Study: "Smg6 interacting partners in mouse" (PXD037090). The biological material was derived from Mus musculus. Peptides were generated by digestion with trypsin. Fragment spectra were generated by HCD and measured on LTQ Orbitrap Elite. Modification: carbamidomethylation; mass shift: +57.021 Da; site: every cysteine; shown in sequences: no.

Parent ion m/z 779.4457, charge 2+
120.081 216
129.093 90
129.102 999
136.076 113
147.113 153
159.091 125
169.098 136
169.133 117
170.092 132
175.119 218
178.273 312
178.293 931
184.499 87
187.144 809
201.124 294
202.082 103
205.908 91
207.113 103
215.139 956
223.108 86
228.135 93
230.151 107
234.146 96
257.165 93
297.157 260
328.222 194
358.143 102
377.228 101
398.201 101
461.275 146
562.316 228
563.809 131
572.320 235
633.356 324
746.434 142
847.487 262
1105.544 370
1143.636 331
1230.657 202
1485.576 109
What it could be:
* TLISPAQTLATKGGSL (99%)
Mods: none; Chemical formula: C68H120N18O23; Precursor error: -0.3 ppm; Explained intensity: 51%; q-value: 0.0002; Source protein: T-complex protein 11 (Tcp11, Q01755); Precursor neutral mass: 1556.877 Da
Peak labels: 461.275 is y5+ | 562.316 is y6+ +T | 633.356 is y7+ +A | 746.434 is y8+ +L | 847.487 is y9+ +T | 1143.636 is y12+ +PAQ | 572.320 is y12++ | 1230.657 is y13+ +S | 215.139 is b2+ +TL | 328.222 is b3+ +I | 201.124 is y2-H2O+ | 563.809 is y12-NH3++ | 187.144 is a2+ | 169.098 is internal PA | 202.082 is internal GGS | 230.151 is internal TK | 297.157 is internal PAQ | 398.201 is internal PAQT